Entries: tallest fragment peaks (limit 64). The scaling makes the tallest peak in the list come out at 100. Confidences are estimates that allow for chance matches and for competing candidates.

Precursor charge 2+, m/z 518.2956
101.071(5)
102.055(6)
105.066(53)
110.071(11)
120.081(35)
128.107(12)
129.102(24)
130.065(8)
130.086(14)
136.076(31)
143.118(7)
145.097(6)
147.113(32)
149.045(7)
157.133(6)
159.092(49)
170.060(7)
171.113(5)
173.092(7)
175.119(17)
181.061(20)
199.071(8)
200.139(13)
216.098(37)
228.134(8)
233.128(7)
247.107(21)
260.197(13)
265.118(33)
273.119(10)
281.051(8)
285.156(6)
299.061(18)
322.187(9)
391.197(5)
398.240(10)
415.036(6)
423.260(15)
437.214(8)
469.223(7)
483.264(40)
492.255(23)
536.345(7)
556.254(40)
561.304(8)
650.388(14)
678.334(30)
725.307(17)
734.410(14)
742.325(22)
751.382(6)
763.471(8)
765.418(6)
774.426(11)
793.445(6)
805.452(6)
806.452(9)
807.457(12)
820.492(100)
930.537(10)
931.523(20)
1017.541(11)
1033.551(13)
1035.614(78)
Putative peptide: SQGLNLYIK
Estimated probability: 50%
Other contenders: SQGLNLYLK, probability 50%
Explained peaks, taking the likeliest candidate: [(101.071, "immonium Q"), (129.102, "y1-H2O"), (130.086, "y1-NH3"), (136.076, "immonium Y"), (147.113, "y1"), (199.071, "b2-NH3"), (216.098, "b2"), (260.197, "y2"), (273.119, "b3"), (285.156, "int GLN"), (391.197, "int NLY"), (398.240, "int GLNL"), (423.260, "y3"), (536.345, "y4"), (650.388, "y5"), (763.471, "y6"), (820.492, "y7"), (931.523, "y8-NH3")]

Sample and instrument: The sample derives from Nicotiana benthamiana. Sample conditions: material: leaf nuclear fractions and isolated Cajal bodies; extract: fluorescence-activated sorted nuclei and particles, crosslink reversed; method: label-free, Orbitrap Exploris 480, top20 HCD; pooled peak list. Proteolytic enzyme: trypsin. Fragment peaks have been charge-reduced to 1+ wherever their charge could be determined.